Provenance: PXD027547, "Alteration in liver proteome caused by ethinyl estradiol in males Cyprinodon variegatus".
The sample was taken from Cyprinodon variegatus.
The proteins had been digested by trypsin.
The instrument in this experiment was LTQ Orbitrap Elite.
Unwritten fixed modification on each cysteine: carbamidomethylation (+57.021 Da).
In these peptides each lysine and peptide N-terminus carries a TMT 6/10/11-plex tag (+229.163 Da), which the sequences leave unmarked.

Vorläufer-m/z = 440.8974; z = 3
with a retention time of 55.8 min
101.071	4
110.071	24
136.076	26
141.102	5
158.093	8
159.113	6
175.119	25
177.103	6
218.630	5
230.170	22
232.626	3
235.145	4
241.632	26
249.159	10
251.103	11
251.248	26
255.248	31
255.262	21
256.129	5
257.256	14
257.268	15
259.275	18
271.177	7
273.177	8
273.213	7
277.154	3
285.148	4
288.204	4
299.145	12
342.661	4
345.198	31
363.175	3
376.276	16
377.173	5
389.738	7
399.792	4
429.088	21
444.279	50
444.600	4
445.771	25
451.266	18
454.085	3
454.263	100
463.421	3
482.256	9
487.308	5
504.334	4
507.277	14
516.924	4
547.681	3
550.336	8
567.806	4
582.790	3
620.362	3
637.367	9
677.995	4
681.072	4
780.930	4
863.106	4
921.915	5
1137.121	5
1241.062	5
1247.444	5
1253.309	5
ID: DHDSSVYLR [99%]
Calculated mass: 1319.6673 Da
Matched intensity: 46%
Backbone bonds with an ion: 8 of 8
Neutral mass: 1319.670 Da
Order taken from the database: none
Peaks accounted for: H immonium 110.07, Y immonium 136.08, y_1-NH3+ 158.09, y_1+ 175.12, intact tag 230.17, b_2-H2O++ 232.63, b_2++ 241.63, int. YL-CO 249.16, y_2-NH3+ 271.18, int. YL 277.15, y_2+ 288.20, b_3++ 299.15, b_4++ 342.66, b_1+ 345.20, b_5-H2O++ 377.17, y_3+ 451.27, a_2+ 454.26, b_2+ 482.26, y_4+ 550.34, y_5+ 637.37